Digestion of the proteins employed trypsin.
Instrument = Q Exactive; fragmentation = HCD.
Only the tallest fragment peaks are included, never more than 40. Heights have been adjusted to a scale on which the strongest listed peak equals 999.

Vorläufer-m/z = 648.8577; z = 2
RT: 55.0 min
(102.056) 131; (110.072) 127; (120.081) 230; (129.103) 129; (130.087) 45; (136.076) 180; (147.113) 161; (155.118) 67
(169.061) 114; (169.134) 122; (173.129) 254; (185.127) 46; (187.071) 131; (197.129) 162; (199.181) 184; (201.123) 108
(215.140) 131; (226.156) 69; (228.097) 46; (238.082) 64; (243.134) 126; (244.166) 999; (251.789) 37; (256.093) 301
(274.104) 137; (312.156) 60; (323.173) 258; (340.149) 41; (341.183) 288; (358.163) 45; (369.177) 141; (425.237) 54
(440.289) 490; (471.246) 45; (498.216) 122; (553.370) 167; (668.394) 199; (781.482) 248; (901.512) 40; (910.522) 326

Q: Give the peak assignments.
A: y1 (147.113), y2 (244.166), y4 (440.289), y5 (553.370), y6 (668.394), y7 (781.482), y8 (910.522), b2 (187.071), b3 (274.104), y1-H2O (129.103), y1-NH3 (130.087), y2-H2O (226.156), b2-H2O (169.061), b3-H2O (256.093), b4-H2O (369.177), b5-H2O (498.216), a1 (102.056), PV-CO internal (169.134), SI-CO internal (173.129), PV internal (197.129), SI internal (201.123), IE-CO internal (215.140), IE internal (243.134), EID-H2O internal (340.149), EID internal (358.163), DIPV internal (425.237), IEID internal (471.246)

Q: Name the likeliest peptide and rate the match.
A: EGSIEIDIPVPK
Confidence in the match: high
Other contenders: none

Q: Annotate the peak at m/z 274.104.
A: m/z 274.104 is assigned as b3, that is, the first 3 residues (EGS), charge 1+.